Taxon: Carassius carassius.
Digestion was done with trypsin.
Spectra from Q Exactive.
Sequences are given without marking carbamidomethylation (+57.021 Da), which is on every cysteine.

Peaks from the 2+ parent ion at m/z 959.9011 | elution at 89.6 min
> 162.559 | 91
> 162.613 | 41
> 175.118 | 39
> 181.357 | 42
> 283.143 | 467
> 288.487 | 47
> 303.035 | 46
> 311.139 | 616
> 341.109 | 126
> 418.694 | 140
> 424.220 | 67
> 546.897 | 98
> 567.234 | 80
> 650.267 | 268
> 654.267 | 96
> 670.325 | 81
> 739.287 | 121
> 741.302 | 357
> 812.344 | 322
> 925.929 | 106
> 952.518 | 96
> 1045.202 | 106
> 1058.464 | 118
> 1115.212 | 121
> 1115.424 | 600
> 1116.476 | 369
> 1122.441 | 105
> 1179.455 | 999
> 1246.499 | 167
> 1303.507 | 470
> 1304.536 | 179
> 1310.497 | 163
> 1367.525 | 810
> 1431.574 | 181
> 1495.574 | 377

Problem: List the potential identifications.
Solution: YFIQGMGYM[Oxidation]ASSCMTR (prob. 0.99)

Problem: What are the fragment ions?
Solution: 175.118 = y1, 283.143 = a2, 311.139 = b2, 424.220 = b3, 567.234 = y4, 654.267 = y5, 739.287 = y13-H2O++, 741.302 = y6, 812.344 = y7, 1122.441 = y9, 1179.455 = y10, 1246.499 = y11-CH4SO, 1310.497 = y11, 1367.525 = y12, 1431.574 = y13-CH4SO, 1495.574 = y13

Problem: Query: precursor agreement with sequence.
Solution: Calculated m/z 959.9014 implies an error of -0.3 ppm.

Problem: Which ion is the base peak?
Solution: Ion: y10. m/z: 1179.455. Corresponds to the last 10 residues (GYMASSCMTR), charge 1+.

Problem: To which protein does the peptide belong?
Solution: Protein NDRG2 (LOC113105438, A0A6P6PPN9, Carassius auratus), residues 307 to 322; it is shared, with other genes numbering 2.

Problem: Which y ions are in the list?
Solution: y1, y4, y5, y6, y7, y9, y10, y11, y12 and y13.